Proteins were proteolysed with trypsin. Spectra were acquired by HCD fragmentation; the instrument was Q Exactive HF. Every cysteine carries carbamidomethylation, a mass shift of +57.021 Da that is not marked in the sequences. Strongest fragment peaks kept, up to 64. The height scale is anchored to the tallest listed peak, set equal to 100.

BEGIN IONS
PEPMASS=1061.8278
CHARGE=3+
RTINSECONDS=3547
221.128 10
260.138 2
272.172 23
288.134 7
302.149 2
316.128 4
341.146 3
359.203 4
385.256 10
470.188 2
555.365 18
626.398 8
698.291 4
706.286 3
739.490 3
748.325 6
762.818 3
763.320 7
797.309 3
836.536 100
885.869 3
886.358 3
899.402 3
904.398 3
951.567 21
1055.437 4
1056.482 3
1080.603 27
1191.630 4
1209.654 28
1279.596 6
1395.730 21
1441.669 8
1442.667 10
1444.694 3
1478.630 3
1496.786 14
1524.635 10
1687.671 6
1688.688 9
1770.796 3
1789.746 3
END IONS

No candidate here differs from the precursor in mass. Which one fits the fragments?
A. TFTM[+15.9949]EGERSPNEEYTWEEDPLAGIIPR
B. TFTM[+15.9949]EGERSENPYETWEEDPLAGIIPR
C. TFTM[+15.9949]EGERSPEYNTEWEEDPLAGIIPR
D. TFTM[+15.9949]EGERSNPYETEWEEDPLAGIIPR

TFTM[+15.9949]EGERSPNEEYTWEEDPLAGIIPR, candidate A. b and y ion matches: 17 for A, 15 for B, 12 for C and 12 for D.

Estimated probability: 0.99
Fragment assignments: 221.13 (a2); 260.14 (int(TW-28)); 272.17 (y2); 288.13 (int(TW)); 316.13 (int(WE)); 341.15 (int(PNE)); 385.26 (y3); 470.19 (int(PNEE)); 555.37 (y5); 626.40 (y6); 698.29 (b12^2); 739.49 (y7); 762.82 (b13^2); 836.54 (y8); 885.87 (b15-18^2); 886.36 (b15-17^2); 951.57 (y9); 1055.44 (b9); 1056.48 (y18-17^2); 1080.60 (y10); 1191.63 (y11-18); 1209.65 (y11); 1279.60 (y22^2); 1395.73 (y12); 1496.79 (y13); 1524.64 (b13); 1687.67 (b14); 1688.69 (b14 isotope)